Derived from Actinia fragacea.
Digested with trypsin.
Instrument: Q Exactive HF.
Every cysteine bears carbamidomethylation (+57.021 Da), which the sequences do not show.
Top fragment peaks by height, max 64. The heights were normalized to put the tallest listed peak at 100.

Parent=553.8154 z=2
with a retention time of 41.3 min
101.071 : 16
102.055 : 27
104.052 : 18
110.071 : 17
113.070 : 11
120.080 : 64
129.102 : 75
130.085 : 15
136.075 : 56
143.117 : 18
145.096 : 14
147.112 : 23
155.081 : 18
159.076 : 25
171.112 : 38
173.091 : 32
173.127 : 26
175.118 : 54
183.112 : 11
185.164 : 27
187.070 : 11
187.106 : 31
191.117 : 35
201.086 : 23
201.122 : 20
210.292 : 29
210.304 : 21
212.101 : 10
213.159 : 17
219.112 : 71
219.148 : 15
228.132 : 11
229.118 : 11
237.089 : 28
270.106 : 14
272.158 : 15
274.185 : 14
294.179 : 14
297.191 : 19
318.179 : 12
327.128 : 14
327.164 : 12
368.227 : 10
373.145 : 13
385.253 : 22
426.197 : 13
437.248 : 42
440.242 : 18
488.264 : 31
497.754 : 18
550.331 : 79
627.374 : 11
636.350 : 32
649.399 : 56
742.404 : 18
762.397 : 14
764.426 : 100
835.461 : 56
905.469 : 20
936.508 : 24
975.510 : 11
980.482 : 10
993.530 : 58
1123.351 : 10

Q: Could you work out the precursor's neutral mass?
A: 1105.616 Da, which is the difference m/z − 1.00728 multiplied by 2.

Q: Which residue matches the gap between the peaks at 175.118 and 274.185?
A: gap=99.067; residue=valine (V); residue mass=99.068

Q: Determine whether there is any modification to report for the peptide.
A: No.

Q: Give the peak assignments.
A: y1 = 175.118, y2 = 274.185, y3 = 437.248, y4 = 550.331, y5 = 649.399, y6 = 764.426, y7 = 835.461, y8 = 936.508, y9 = 993.530, b2 = 171.112, b3 = 272.158, y9-H2O = 975.510, y9-H2O²⁺ = 488.264, a2 = 143.117, imm(Y) = 136.075

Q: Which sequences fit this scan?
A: LGTADVIYVR - firm

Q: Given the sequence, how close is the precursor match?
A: Theoretical m/z = 553.8139, thus error = +2.8 ppm.

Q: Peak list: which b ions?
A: b2 and b3.